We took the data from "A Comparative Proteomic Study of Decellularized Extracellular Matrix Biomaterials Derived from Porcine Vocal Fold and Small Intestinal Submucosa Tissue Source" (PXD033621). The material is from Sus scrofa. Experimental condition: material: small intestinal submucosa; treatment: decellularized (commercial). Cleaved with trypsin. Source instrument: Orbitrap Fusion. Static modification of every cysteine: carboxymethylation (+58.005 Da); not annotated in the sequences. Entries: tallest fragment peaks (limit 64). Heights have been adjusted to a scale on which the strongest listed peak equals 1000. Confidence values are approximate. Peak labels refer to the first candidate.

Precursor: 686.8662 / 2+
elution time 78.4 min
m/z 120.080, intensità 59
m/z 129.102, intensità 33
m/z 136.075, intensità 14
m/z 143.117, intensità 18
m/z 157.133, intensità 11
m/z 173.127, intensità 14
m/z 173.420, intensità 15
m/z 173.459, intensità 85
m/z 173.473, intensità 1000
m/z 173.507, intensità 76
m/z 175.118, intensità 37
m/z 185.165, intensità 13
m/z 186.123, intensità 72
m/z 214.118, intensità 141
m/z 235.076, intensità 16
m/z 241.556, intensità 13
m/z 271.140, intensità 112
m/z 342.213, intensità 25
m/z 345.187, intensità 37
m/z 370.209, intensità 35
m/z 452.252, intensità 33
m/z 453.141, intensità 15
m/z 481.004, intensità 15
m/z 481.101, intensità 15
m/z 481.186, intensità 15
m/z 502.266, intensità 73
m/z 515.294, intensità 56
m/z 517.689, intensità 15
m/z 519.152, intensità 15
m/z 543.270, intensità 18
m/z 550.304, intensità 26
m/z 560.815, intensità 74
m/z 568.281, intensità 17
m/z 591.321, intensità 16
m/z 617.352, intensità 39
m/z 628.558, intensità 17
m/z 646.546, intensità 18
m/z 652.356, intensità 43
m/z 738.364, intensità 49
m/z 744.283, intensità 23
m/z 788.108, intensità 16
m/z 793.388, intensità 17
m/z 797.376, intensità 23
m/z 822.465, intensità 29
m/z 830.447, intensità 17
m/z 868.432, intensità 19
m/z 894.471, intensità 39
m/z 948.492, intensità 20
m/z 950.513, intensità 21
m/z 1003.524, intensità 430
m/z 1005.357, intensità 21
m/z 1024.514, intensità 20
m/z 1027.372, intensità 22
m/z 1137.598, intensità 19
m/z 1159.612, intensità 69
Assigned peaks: [(175.118, "y1 +R"), (550.304, "y4 +LM[Dioxidation]V"), (793.388, "y6 +QD"), (1003.524, "y8 +PL"), (502.266, "y8^2"), (1159.612, "y10 +GV"), (214.118, "b2 +NV"), (271.140, "b3 +G"), (370.209, "b4 +V"), (186.123, "a2"), (342.213, "a4")]
Leading candidate: NVGVPLQDLM[Dioxidation]VR
Confidence: fairly high, 90%
Lower-ranked matches: nothing close
Modifications: dioxidation on M10 | Formula: C58H101N17O19S | Calculated mass: 1371.7180 Da | Matched intensity: 32% | Backbone bonds with an ion: 6 of 11 | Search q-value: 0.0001 | Observed mass: 1371.718 Da | Residues the ladder does not order: N1-V2, P5-L6, Q7-D8, L9-V11